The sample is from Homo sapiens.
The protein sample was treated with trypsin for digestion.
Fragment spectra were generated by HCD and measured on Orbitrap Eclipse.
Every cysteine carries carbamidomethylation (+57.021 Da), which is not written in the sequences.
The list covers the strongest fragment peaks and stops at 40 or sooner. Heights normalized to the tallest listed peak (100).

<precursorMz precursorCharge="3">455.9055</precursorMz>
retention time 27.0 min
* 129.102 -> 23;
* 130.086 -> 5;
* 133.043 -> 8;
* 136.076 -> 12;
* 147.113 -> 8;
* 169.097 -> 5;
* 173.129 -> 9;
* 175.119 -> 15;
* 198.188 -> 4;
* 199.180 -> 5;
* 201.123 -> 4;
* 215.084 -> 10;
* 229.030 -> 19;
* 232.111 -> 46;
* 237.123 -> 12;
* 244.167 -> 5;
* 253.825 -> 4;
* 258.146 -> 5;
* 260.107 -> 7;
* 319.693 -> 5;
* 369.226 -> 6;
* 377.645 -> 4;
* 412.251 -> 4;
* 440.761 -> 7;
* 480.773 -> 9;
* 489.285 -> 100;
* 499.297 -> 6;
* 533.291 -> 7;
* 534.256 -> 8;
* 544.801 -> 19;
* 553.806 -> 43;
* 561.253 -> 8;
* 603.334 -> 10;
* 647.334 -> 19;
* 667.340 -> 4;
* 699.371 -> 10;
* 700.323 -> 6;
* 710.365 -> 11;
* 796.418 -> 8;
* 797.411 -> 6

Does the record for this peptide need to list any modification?
None.

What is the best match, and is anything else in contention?
  CVEPGPARPQVR - firm, 99%

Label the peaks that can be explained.
175.119 (y1); 499.297 (y4); 412.251 (y7++); 440.761 (y8++); 489.285 (y9++); 553.806 (y10++); 603.334 (y11++); 260.107 (b2); 319.693 (y5-NH3++); 480.773 (y9-NH3++); 544.801 (y10-H2O++); 133.043 (a1); 232.111 (a2); 169.097 (internal PA)

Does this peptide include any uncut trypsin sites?
Zero missed sites.

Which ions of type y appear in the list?
y1, y4, y7, y8, y9, y10 and y11.

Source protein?
LON peptidase N-terminal domain and RING finger protein 2 (LONRF2, Q1L5Z9), residues 166 to 177.

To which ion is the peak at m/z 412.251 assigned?
m/z 412.251 is y7++: the last 7 residues (PARPQVR), charge 2+.